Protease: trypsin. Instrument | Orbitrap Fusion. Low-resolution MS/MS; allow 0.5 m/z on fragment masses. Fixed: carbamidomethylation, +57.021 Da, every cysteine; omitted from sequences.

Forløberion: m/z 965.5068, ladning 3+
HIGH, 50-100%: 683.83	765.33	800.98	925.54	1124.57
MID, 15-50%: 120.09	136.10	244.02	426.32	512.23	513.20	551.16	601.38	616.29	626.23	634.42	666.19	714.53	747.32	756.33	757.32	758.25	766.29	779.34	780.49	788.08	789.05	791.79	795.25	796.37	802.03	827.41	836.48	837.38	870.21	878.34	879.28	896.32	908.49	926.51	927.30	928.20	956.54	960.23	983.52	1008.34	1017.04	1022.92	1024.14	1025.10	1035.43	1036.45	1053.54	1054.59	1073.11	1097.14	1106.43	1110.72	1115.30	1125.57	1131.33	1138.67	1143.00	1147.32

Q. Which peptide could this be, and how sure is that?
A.
- HVFQPDATQQDVYAAVAQPLVENLLK - 0.99

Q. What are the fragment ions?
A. 120.09 [imm F] | 136.10 [imm Y] | 512.23 [b4] | 616.29 [y5] | 634.42 [b11++] | 683.83 [y13++ or b12++] | 765.33 [b13++ or y14++] | 791.79 [b14-H2O++] | 795.25 [b7] | 796.37 [b7 M+1] | 800.98 [b14++] | 827.41 [b15-H2O++] | 836.48 [b15++] | 878.34 [b8-H2O] | 896.32 [b8] | 908.49 [y8-NH3] | 925.54 [y8] | 926.51 [y8 M+1] | 1053.54 [y9] | 1054.59 [y9 M+1] | 1124.57 [y10] | 1125.57 [y10 M+1]

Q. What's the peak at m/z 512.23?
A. What appears at m/z 512.23 is b4, namely the first 4 residues (HVFQ), charge 1+.

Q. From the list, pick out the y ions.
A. y5, y8, y9 and y10.